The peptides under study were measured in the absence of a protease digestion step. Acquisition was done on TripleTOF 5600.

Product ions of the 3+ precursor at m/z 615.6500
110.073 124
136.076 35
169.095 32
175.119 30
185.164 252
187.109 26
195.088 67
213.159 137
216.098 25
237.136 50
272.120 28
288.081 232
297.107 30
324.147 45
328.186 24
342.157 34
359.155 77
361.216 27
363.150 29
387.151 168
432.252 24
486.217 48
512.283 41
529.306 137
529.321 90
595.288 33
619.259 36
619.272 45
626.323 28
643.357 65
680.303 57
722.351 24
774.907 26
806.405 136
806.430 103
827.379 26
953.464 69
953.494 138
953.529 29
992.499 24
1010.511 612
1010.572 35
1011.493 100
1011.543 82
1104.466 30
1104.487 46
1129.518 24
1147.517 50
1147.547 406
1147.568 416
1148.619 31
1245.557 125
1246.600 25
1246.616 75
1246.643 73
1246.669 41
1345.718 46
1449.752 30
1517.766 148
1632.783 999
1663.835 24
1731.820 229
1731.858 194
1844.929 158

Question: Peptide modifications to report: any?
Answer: Modifications to report: none.

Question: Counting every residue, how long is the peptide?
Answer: Its length is 17 residues.

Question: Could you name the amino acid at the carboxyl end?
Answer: That is arginine (R).

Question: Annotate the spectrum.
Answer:
| m/z | ion |
|---|---|
| 175.12 | y1 |
| 361.22 | y3 |
| 432.25 | y4 |
| 529.31 | y5 |
| 643.36 | y6 |
| 806.41 | y7 |
| 953.49 | y8 |
| 1010.51 | y9 |
| 1147.57 | y10 |
| 1246.64 | y11 |
| 1345.72 | y12 |
| 1517.77 | y14 |
| 1632.78 | y15 |
| 1731.86 | y16 |
| 213.16 | b2 |
| 328.19 | b3 |
| 512.28 | y5-NH3 |
| 626.32 | y6-NH3 |
| 992.50 | y9-H2O |
| 1129.52 | y10-H2O |
| 722.35 | y13-NH3 2+ |
| 827.38 | b16-NH3 2+ |
| 185.16 | a2 |
| 1844.93 | p |
| 169.10 | int PA |
| 187.11 | int VS |
| 195.09 | int HG |
| 237.14 | int VH |
| 272.12 | int VDG |
| 288.08 | int DGD |
| 342.16 | int HGF |
| 387.15 | int VDGD |
| 110.07 | Imm-H |
| 136.08 | Imm-Y |

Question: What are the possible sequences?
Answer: IVDGDVVHGFYNPAVSR [0.99]